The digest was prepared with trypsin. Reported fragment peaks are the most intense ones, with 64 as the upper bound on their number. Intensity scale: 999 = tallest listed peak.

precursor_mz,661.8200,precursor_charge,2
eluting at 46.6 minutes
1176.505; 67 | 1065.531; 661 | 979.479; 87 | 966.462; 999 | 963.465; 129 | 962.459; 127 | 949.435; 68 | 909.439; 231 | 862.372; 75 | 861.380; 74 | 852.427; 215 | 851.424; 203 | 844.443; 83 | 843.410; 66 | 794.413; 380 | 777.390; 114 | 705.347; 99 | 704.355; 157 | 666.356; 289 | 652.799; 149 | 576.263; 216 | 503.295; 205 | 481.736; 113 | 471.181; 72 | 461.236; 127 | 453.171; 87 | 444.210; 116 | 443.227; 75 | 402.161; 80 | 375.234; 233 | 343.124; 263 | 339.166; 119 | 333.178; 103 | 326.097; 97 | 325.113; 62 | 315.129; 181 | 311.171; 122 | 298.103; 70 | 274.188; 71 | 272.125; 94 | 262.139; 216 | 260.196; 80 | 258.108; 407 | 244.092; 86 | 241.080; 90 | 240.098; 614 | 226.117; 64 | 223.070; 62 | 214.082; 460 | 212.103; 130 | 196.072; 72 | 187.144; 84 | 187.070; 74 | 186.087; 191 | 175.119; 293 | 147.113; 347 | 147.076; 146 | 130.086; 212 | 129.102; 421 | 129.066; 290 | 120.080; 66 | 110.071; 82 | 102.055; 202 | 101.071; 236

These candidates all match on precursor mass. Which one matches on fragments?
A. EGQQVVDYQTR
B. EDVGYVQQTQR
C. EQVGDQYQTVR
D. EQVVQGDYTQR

C
Ion types: b and y; matched: 3 for A, 2 for B, 10 for C and 4 for D.

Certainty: 99%
Peak labels: y1 = 175.119; y2 = 274.188; y3 = 375.234; y4 = 503.295; y5 = 666.356; y6 = 794.413; y7 = 909.439; y8 = 966.462; y9 = 1065.531; b2 = 258.108; y6-NH3 = 777.390; y8-NH3 = 949.435; b2-H2O = 240.098; b2-NH3 = 241.080; b3-H2O = 339.166; a1 = 102.055; internal DQ = 244.092; internal VGD = 272.125; Q immonium = 101.071